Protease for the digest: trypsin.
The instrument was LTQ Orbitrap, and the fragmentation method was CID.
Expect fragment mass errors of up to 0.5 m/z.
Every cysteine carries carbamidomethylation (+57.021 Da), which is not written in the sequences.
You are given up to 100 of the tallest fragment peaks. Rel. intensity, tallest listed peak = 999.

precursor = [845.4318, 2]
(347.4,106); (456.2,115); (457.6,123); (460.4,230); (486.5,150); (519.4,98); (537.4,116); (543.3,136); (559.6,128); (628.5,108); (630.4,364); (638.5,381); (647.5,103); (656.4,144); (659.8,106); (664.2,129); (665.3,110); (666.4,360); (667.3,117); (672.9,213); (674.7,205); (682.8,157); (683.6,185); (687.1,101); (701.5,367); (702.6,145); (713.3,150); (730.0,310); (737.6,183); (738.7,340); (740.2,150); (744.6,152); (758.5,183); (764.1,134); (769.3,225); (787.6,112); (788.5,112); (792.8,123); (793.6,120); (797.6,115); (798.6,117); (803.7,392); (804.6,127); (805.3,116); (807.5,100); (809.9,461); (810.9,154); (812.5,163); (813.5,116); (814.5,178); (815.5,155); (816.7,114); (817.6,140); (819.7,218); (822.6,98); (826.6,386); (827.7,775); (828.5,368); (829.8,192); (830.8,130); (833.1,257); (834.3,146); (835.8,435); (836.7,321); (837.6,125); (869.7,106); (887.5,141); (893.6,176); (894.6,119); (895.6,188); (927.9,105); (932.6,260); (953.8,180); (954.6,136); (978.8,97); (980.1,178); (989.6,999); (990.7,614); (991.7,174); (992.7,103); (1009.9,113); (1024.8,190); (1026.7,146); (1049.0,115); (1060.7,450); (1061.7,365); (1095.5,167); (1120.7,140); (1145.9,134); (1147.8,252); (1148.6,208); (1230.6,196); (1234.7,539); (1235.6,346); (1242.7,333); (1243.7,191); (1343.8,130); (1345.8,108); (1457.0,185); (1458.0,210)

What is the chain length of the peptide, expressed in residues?
The peptide is 16 residues long.

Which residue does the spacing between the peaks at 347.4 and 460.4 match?
With a residue mass of 113.1, leucine or isoleucine (L/I) matches the gap of 113.0.

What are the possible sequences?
{"VDIQSSAGEEDVLLSK": "99%"}

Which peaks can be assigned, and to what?
347.4: y3, 456.2: b4, 460.4: y4, 543.3: b5, 559.6: y5, 630.4: b6, 701.5: b7, 702.6: b7+i, 738.7: y14^2, 758.5: b8, 803.7: y7, 804.6: y7+i, 887.5: b9, 932.6: y8, 989.6: y9, 990.7: y9+i, 1060.7: y10, 1061.7: y10+i, 1147.8: y11, 1148.6: y11+i, 1230.6: b12, 1234.7: y12, 1235.6: y12+i, 1343.8: b13

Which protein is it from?
Ubiquitin carboxyl-terminal hydrolase 32 (Usp32, F8VPZ3), residues 1345 to 1360.

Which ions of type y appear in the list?
y3, y4, y5, y7, y8, y9, y10, y11, y12 and y14.

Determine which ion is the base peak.
m/z 989.6 is labelled y9, which refers to the last 9 residues (GEEDVLLSK), charge 1+.

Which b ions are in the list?
b4, b5, b6, b7, b8, b9, b12 and b13.